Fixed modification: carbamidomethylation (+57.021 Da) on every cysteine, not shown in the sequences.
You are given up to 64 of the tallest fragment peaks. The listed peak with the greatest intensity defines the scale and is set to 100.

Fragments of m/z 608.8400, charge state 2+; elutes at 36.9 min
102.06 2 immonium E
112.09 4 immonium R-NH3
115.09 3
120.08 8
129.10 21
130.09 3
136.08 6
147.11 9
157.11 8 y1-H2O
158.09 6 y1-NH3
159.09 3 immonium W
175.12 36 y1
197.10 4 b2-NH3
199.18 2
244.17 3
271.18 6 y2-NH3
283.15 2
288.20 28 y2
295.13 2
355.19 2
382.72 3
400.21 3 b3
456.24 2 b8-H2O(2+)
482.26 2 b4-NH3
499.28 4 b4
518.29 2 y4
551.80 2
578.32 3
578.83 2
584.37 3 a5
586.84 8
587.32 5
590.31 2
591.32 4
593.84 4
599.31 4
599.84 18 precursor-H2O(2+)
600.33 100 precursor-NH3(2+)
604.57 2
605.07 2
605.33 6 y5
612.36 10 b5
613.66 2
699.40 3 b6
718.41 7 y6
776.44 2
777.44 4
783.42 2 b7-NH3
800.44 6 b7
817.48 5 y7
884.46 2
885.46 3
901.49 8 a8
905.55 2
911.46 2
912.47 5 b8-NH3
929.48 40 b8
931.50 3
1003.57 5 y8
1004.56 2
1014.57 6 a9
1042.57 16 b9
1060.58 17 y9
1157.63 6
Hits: {"RGWVISTELR": "fairly confident, 90%"}
Modified residues: none | Molecular formula: C54H89N17O15 | Theoretical neutral mass: 1215.6724 Da | Precursor mass error: -5.7 ppm | Intensity explained: 74% | Observed mass: 1215.665 Da | Stretches of unproven order: none

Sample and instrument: Sample details: run type: standard. Peptide fragmentation: HCD. No biological sample was used; the peptides were synthesised.